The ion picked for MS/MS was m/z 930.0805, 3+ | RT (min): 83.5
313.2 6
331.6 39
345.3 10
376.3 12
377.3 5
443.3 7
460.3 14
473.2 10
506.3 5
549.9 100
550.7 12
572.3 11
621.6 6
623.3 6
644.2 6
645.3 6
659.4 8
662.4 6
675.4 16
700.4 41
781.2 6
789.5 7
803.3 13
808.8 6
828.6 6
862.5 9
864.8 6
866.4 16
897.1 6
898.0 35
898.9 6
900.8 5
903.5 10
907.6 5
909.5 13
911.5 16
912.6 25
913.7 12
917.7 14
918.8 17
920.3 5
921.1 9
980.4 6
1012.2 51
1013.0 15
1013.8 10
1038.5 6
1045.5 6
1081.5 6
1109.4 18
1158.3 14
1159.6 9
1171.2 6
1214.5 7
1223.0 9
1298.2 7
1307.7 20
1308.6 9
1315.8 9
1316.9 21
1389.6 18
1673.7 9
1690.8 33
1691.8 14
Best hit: (tmt)-DQVSGSGANNTEWDTGYDSDERR
How sure: 0.99
Modified residues: a TMT 6/10/11-plex tag on the N-terminus; Chemical formula: C110[13C]4H171N34[15N]O47; Mass error: +0.9 ppm; Backbone bonds with an ion: 12 of 22; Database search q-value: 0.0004; Residues whose order the peaks leave open: G5-S6, G7-N9, T11-E12, W13-D14, T15-D18, S19-D20, E21-R22
Peak annotations: 313.2 (y(2)-H2O+); 331.6 (y(5)++ or y(2)+); 345.3 (b(1)+); 443.3 (y(3)-NH3+); 460.3 (y(3)+); 473.2 (b(2)+); 549.9 (y(9)++); 572.3 (b(3)+); 644.2 (y(5)-H2O+); 645.3 (y(5)-NH3+); 659.4 (b(4)+); 662.4 (y(5)+); 700.4 (y(11)++); 803.3 (b(6)+); 903.5 (a(8)+); 980.4 (y(8)-NH3+); 1045.5 (b(9)+); 1081.5 (y(9)-NH3+); 1109.4 (y(20)++); 1158.3 (y(21)++); 1159.6 (b(10)+); 1307.7 (b(22)++); 1389.6 (b(12)+); 1690.8 (b(14)+); 1691.8 (b(14)+ M+1)

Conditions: Source organism: Homo sapiens. Proteolytic enzyme: trypsin. Mass spectrometer Orbitrap Fusion, fragmentation CID. Fragment masses are of low resolution, good to about 0.5 m/z.